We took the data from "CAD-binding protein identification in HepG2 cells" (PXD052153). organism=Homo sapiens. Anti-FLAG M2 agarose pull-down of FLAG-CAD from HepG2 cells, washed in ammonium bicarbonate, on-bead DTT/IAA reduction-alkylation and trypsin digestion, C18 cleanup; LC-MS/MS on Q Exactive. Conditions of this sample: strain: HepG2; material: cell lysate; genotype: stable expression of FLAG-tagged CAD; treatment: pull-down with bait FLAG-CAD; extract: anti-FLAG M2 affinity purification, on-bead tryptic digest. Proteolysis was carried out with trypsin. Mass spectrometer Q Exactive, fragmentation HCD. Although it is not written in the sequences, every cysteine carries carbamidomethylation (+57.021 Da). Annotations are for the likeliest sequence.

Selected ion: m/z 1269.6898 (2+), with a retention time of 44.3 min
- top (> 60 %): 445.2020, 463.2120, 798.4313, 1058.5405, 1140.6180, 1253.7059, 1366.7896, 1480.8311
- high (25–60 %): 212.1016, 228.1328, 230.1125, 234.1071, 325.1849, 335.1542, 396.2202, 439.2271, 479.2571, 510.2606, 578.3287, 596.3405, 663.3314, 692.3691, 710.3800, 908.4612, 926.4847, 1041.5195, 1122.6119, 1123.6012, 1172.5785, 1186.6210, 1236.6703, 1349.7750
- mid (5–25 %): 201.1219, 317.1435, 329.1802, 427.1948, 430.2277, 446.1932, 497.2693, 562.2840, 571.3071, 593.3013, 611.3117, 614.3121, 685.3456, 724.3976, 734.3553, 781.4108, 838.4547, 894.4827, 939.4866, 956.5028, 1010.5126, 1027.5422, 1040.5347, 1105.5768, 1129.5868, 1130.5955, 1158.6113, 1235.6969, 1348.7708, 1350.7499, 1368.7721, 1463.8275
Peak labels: 234.11 = y(2); 335.15 = y(3); 463.21 = y(4); 562.28 = y(5); 663.33 = y(6); 734.36 = y(7); 1058.54 = y(10); 1172.58 = y(11); 571.31 = b(5); 685.35 = b(6); 798.43 = b(7); 926.48 = b(8); 1027.54 = b(9); 1140.62 = b(10); 1253.71 = b(11); 1366.79 = b(12); 1480.83 = b(13); 317.14 = y(3)-H2O; 445.20 = y(4)-H2O; 446.19 = y(4)-NH3; 1040.53 = y(10)-H2O; 1041.52 = y(10)-NH3; 781.41 = b(7)-NH3; 1010.51 = b(9)-NH3; 1122.61 = b(10)-H2O; 1123.60 = b(10)-NH3; 1235.70 = b(11)-H2O; 1236.67 = b(11)-NH3; 1348.77 = b(12)-H2O; 1349.78 = b(12)-NH3; 894.48 = b(16)-NH3(2+); 201.12 = internal TV; 212.10 = internal NP; 228.13 = internal NI; 230.11 = internal QT; 325.18 = internal INP; 329.18 = internal TVQ; 396.22 = internal PNIA; 430.23 = internal TVQT; 439.23 = internal INPN; 497.27 = internal PNIAT; 596.34 = internal PNIATV
Peptide candidates: {"ALKEENIQTLLINPNIATVQTSQ": "99%"}
Modifications: none
Mass error: -2.0 ppm
Explained intensity: 75%
Bond coverage: 15 of 22
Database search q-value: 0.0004
Source protein: Multifunctional protein CAD (CAD, P27708)
Cleavage: one end was not made by the enzyme